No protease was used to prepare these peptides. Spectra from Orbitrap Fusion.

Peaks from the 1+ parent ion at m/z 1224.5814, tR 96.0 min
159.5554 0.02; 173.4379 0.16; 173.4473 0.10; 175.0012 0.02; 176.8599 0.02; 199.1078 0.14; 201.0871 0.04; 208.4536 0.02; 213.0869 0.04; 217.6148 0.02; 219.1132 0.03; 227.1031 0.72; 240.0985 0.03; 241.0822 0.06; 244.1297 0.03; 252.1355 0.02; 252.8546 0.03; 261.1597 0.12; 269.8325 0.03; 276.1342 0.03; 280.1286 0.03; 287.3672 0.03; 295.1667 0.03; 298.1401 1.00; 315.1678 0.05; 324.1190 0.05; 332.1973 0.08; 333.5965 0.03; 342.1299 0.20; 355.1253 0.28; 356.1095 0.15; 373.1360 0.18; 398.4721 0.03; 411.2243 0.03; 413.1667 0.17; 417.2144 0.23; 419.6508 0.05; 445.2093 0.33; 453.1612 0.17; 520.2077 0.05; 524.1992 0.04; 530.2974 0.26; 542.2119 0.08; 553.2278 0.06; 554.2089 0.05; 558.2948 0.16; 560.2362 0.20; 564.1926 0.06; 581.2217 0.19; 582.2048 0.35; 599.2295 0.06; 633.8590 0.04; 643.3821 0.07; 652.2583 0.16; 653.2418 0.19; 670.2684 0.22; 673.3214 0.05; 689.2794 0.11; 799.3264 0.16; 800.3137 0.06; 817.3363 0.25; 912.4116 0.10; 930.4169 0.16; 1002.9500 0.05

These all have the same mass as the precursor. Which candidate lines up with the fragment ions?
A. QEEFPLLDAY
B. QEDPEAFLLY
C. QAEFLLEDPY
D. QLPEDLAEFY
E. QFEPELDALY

B, namely QEDPEAFLLY.

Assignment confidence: 0.99
Peak assignments:
  298.1401 int. PEA
  582.2048 b5-NH3
  445.2093 int. PEAF
  817.3363 b7
  670.2684 b6
  342.1299 int. EDP
  653.2418 b6-NH3
  581.2217 b5-H2O
  373.1360 b3
  413.1667 int. DPEA
  652.2583 b6-H2O
  558.2948 int. PEAFL
  930.4169 b8
  799.3264 b7-H2O
  912.4116 b8-H2O
  332.1973 int. AFL
  800.3137 b7-NH3
  599.2295 b5
  324.1190 int. EDP-H2O
  295.1667 y2
  280.1286 int. PEA-H2O